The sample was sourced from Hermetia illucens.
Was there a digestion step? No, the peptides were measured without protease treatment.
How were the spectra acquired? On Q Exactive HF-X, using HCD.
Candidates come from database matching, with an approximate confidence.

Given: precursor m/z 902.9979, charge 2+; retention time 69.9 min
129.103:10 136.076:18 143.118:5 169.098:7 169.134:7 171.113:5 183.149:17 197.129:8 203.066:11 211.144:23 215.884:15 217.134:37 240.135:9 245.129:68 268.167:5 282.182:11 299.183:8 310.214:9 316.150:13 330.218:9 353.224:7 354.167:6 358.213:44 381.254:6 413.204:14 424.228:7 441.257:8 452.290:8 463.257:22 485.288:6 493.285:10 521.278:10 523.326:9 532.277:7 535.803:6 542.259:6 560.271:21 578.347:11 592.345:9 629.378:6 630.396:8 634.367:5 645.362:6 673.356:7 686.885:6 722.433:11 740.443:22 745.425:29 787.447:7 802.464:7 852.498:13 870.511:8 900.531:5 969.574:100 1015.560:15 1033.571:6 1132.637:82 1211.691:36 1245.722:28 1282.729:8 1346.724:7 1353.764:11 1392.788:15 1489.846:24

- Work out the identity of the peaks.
  630.396: y5
969.574: y8
485.288: y8++
1132.637: y9
1245.722: y10
1392.788: y11
1489.846: y12
745.425: y12++
203.066: b2
316.150: b3
413.204: b4
560.271: b5
673.356: b6
542.259: b5-H2O
532.277: a5
645.362: a6
358.213: int LPF
521.278: int PFIY
136.076: imm Y

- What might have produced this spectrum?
  SDLPFIYPLERKIDV (near certain, 99%)
Further peaks fit a co-eluting peptide: AAPLVAAPVAAAAPVFAARA (2+, m/z 903.03): b3 240.135, b5 452.290, b6 523.326, y6 634.367, y13 1211.691, y14 1282.729, y15 1353.764